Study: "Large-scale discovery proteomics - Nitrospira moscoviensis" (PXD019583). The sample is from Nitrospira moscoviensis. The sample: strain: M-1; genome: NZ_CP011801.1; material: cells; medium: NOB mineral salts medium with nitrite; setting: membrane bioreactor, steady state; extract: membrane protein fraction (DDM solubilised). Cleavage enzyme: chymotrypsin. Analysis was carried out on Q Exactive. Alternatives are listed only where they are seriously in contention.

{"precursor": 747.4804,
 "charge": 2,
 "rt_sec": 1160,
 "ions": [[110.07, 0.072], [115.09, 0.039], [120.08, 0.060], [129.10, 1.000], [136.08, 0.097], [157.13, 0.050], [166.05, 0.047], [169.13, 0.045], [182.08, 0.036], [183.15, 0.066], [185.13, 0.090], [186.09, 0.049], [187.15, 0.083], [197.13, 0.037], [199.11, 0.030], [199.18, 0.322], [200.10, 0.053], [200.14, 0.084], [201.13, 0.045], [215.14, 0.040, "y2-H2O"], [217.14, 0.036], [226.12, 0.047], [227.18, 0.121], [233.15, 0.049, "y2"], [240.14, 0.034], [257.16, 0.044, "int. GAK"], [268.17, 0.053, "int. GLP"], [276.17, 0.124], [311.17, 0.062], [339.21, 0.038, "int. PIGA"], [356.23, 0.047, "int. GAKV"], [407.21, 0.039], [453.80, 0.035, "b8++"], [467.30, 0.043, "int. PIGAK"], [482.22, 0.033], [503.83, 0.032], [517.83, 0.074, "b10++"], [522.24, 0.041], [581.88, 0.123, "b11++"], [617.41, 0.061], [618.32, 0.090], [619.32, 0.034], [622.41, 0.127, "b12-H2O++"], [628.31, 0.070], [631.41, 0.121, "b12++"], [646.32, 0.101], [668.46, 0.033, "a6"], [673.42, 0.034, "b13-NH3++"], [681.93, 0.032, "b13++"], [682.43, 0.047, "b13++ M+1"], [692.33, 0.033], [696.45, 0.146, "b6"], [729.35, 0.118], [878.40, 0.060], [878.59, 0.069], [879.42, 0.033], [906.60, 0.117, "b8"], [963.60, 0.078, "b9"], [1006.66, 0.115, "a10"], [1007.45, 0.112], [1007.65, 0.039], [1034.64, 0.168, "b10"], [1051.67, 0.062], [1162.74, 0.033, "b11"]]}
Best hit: KLRQGLPIGAKVTL (very strong, 99%)
Mods: none; Molecular formula: C68H124N20O17; Theoretical neutral mass: 1492.9453 Da; Mass error: +0.6 ppm; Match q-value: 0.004; Source protein: Large ribosomal subunit protein uL5 (rplE, A0A0K2G9J7); Protein positions: 114-127